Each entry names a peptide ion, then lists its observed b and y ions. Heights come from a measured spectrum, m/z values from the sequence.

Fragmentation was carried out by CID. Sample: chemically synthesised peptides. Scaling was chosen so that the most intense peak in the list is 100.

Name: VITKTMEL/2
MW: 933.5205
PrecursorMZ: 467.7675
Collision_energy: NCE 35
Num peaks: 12
213.1598 27 b2
261.1445 2 y2
314.2074 2 b3
392.1850 1 y3
402.2202 6 b7^2
418.2333 1 y7^2
493.2327 1 y4
621.3276 3 y5
674.3906 4 b6
722.3753 100 y6
803.4332 14 b7
835.4594 2 y7

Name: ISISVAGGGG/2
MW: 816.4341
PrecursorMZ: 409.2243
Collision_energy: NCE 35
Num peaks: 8
201.1234 38 b2
314.2074 16 b3
318.1408 7 y5
401.2395 22 b4
500.3079 4 b5
504.2412 43 y7
617.3253 100 y8
704.3574 32 y9

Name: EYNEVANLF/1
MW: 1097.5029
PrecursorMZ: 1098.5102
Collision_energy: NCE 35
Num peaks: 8
536.1987 2 b4
563.3188 2 y5
635.2672 11 b5
692.3614 1 y6
706.3043 9 b6
806.4043 2 y7
820.3472 10 b7
933.4312 100 b8

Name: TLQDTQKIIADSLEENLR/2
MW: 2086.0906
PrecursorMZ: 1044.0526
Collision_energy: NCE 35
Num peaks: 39
402.2459 6 y3
458.2245 3 b4
523.7593 5 y9^2
531.2885 13 y4
556.8192 1 b10^2
559.2722 6 b5
614.3326 1 b11^2
657.8486 2 b12^2
660.3311 9 y5
687.3308 7 b6
700.8908 2 y12^2
714.3907 2 b13^2
773.4152 8 y6
815.4258 21 b7
843.4332 4 b15^2
860.4472 94 y7
872.9574 11 y15^2
900.4547 5 b16^2
928.5098 62 b8
936.9867 14 y16^2
956.9968 5 b17^2
975.4742 34 y8
993.5287 6 y17^2
1046.5112 7 y9
1112.6310 11 b10
1159.5953 100 y10
1227.6580 36 b11
1272.6794 74 y11
1314.6899 2 b12
1400.7744 34 y12
1427.7740 4 b13
1528.8330 12 y13
1556.8167 7 b14
1629.8806 8 y14
1685.8593 5 b15
1744.9076 7 y15
1799.9021 2 b16
1872.9662 1 y16
1912.9862 3 b17

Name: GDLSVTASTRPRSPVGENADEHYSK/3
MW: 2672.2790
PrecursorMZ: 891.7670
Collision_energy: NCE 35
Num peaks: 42
373.1718 2 b4
397.2082 8 y3
472.2402 1 b5
482.2120 1 y8^2
494.7565 1 b10^2
534.2671 8 y4
573.2878 1 b6
621.3335 3 b12^2
663.3097 19 y5
664.8495 12 b13^2
713.3759 1 b14^2
716.8206 1 y13^2
762.9101 6 b15^2
778.3366 3 y6
791.4208 2 b16^2
832.4047 4 b9
843.3975 29 y15^2
849.3737 16 y7
855.9421 14 b17^2
912.9636 2 b18^2
921.4481 5 y16^2
948.4821 3 b19^2
963.4166 7 y8
971.9719 3 y17^2
988.5058 3 b10
1005.9956 100 b20^2
1015.4879 5 y18^2
1051.0065 3 y19^2
1070.5168 58 b21^2
1085.5586 2 b11
1092.4592 11 y9
1101.5304 13 y20^2
1139.0464 37 b22^2
1149.4807 3 y10
1151.0646 4 y21^2
1194.5806 8 y22^2
1220.5780 21 b23^2
1251.1226 1 y23^2
1264.0940 5 b24^2
1345.6019 4 y12
1425.7445 1 b14
1432.6339 2 y13

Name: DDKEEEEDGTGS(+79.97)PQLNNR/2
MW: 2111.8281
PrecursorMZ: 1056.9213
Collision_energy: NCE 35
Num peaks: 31
359.1561 1 b3
403.2048 8 y3
488.1987 4 b4
516.2889 19 y4
533.7375 2 y9^2
603.2256 3 b11^2
617.2413 5 b5
644.3475 8 y5
741.4002 100 y6
746.2839 6 b6
748.8043 2 y13^2
813.3256 3 y14^2
875.3265 11 b7
877.8469 3 y15^2
908.3986 3 y7
941.8943 25 y16^2
965.4200 12 y8
969.8655 10 b17^2
990.3535 91 b8
999.4078 99 y17^2
1047.3749 1 b9
1066.4678 2 y9
1123.4891 34 y10
1148.4226 3 b10
1205.4441 4 b11
1238.5161 13 y11
1367.5587 3 y12
1496.6013 5 y13
1597.5537 3 b14
1710.6378 5 b15
1938.7236 1 b17

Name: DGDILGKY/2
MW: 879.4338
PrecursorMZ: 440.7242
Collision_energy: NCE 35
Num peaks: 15
173.0557 5 b2
182.0812 29 y1
288.0826 28 b3
310.1761 11 y2
350.1872 3 b7^2
354.7000 6 y6^2
367.1976 100 y3
383.2107 21 y7^2
401.1667 50 b4
480.2816 96 y4
514.2507 68 b5
571.2722 8 b6
593.3657 24 y5
699.3672 51 b7
708.3926 6 y6

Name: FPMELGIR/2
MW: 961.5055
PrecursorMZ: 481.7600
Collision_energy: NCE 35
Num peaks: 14
175.1190 2 y1
229.6579 2 y4^2
245.1284 7 b2
345.2245 10 y3
359.6995 5 y6^2
376.1689 2 b3
408.2258 100 y7^2
458.3085 15 y4
505.2115 5 b4
587.3511 21 y5
618.2956 3 b5
718.3916 44 y6
788.4011 1 b7
815.4444 10 y7